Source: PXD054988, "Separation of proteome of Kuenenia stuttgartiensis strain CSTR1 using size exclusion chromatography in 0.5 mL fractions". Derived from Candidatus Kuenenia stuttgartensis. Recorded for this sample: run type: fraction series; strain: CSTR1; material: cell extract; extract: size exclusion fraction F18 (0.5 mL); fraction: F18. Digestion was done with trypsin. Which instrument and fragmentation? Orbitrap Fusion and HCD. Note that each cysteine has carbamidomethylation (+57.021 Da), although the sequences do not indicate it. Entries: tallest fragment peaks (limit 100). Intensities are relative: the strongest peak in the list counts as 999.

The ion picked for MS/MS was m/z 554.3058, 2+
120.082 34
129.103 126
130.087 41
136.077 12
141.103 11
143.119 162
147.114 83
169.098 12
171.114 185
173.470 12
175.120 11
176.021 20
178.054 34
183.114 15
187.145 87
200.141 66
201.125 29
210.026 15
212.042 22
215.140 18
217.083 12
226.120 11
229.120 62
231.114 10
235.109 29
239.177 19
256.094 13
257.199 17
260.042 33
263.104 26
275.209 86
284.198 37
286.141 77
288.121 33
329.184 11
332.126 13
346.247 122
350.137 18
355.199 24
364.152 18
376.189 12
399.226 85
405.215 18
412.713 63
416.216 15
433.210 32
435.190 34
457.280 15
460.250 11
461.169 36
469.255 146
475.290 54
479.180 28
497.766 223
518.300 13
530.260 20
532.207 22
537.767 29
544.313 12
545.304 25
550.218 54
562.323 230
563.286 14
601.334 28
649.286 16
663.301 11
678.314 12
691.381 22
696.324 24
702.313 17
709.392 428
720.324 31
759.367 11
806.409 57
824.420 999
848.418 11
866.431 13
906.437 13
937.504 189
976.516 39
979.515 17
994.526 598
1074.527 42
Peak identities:
| m/z | ion |
|---|---|
| 824.420 | y7 |
| 994.526 | y9 |
| 709.392 | y6 |
| 562.323 | y5 |
| 497.766 | y9++ |
| 937.504 | y8 |
| 171.114 | b2 |
| 143.119 | a2 |
| 469.255 | y8++ |
| 129.103 | y1-H2O |
| 346.247 | y3 |
| 275.209 | y2 |
| 399.226 | b4 |
| 147.114 | y1 |
| 286.141 | int GID |
| 200.141 | int AK |
| 412.713 | y7++ |
| 229.120 | int ID |
| 806.409 | y7-H2O |
| 475.290 | y4 |
| 130.087 | y1-NH3 |
| 976.516 | y9-H2O |
| 284.198 | b3 |
| 435.190 | int FSEA |
| 120.082 | Imm-F |
| 288.121 | int SEA |
| 433.210 | int GIDF |
| 201.125 | int ID-CO |
| 235.109 | int FS |
| 479.180 | int DFSE |
| 263.104 | int DF |
| 545.304 | parent-H2O++ |
| 355.199 | y6++ |
| 691.381 | y6-H2O |
| 364.152 | int FSE |
| 350.137 | int DFS |
| 257.199 | y2-H2O |
| 416.216 | int SEAK |
| 457.280 | y4-H2O |
| 332.126 | int DFS-H2O |
| 217.083 | int SE |
| 376.189 | int IDF |
| 544.313 | y5-H2O |
| 329.184 | int EAK |
| 460.250 | y8-H2O++ |
Candidate peptides:
1. LGIDFSEAKK [0.99]
PTMs: none
Calculated mass: 1106.5972 Da
Error: -0.1 ppm
Order taken from the database: none